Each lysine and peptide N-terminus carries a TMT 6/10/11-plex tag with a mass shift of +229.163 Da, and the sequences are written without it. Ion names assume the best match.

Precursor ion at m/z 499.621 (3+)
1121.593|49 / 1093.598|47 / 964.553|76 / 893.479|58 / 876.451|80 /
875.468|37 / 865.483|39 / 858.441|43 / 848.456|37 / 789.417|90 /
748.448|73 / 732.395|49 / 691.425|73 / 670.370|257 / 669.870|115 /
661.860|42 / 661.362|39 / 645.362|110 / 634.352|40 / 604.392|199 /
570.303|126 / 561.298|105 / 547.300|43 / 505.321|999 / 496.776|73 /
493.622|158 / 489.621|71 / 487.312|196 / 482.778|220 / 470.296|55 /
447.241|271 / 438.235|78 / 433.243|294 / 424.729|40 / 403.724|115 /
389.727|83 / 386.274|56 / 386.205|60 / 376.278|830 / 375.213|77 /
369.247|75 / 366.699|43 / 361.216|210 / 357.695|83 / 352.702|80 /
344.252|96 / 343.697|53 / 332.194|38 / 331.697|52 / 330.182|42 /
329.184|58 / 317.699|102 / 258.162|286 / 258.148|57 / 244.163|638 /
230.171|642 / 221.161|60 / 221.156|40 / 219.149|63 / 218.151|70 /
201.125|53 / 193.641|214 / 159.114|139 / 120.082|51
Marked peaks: 376.278 y1 +K; 505.321 y2 +E; 604.392 y3 +V; 691.425 y4 +S; 748.448 y5 +G; 386.274 b1 +R; 193.641 b1^2+; 258.162 b2^2+ +E; 331.697 b3^2+ +F; 375.213 b4^2+ +S; 403.724 b5^2+ +G; 893.479 b6 +S; 447.241 b6^2+; 496.776 b7^2+ +V; 1121.593 b8 +E; 561.298 b8^2+; 487.312 y2-H2O; 244.163 y2-H2O^2+; 547.300 y8-H2O^2+; 645.362 b3-NH3; 732.395 b4-NH3; 366.699 b4-NH3^2+; 789.417 b5-NH3; 875.468 b6-H2O; 876.451 b6-NH3; 438.235 b6-H2O^2+; 865.483 a6; 1093.598 a8; 493.622 precursor-H2O^3+; 120.082 Imm-F; 230.171 whole tag
Peptide call: REFSGSVEK
ID confidence: 99%
Also possible: none found
Mods: only the fixed ones; Theoretical neutral mass: 1495.8400 Da; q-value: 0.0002; Protein match: Annexin B9 (AnxB9, P22464); Organism: Drosophila melanogaster; Precursor neutral mass: 1495.841 Da

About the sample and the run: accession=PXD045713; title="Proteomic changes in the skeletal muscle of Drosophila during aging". Organism: Drosophila melanogaster. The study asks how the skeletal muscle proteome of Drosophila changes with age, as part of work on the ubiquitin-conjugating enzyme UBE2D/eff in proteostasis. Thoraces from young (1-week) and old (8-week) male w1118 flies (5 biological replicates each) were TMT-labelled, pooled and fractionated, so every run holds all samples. Experimental condition: run type: fraction series; strain: w1118; material: thorax (skeletal muscle), male; mixed conditions: age 1 week and 8 weeks; fraction: 15. Peptides were produced with trypsin as the protease. MS/MS on Orbitrap Fusion, fragmentation by HCD.